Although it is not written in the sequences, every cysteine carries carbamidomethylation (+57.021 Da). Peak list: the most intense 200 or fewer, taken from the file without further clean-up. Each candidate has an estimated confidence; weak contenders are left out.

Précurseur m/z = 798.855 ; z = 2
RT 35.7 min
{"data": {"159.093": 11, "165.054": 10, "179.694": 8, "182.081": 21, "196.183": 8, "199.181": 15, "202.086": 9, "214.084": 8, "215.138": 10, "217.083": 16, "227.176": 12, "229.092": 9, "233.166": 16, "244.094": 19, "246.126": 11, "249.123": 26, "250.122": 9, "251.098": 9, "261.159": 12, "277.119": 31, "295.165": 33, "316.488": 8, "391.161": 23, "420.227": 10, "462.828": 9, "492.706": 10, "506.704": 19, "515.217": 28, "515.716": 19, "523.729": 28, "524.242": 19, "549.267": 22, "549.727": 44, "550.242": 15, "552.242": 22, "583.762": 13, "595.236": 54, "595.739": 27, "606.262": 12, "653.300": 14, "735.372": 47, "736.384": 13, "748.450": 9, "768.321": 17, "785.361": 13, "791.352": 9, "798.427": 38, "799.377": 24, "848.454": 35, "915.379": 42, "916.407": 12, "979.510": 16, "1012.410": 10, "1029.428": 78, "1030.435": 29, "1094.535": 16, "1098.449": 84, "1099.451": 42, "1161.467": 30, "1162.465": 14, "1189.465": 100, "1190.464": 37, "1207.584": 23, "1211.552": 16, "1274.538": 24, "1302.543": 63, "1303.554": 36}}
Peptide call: DEGLHTDFNCLIY - 0.99
Modifications: only the fixed ones
Molecular formula: C70H101N17O24S
Bond coverage: 7 of 12
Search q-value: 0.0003
Termini: one end was not made by the enzyme
Order not shown by the fragments: D1-H5, T6-D7
Annotation: 182.081 -> y1, 217.083 -> a2, 295.165 -> y2, 506.704 -> b9-NH3++, 515.217 -> b9++, 515.716 -> b9++ isotope, 552.242 -> b5, 595.236 -> b10++, 595.739 -> b10++ isotope, 768.321 -> b7, 915.379 -> b8, 1012.410 -> b9-NH3, 1029.428 -> b9, 1030.435 -> b9 isotope, 1161.467 -> a10, 1162.465 -> a10 isotope, 1189.465 -> b10, 1190.464 -> b10 isotope, 1302.543 -> b11, 1303.554 -> b11 isotope

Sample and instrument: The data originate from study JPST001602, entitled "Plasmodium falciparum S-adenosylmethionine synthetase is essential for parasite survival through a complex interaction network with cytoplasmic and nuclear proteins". Experimental condition: organism: Plasmodium falciparum; strain: NF54; extract: streptavidin pull-down of biotinylated proteins; method: nanoLC-MS/MS Orbitrap Exploris 480 DDA positive mode. Protein digestion was performed with trypsin. Fragmentation = HCD.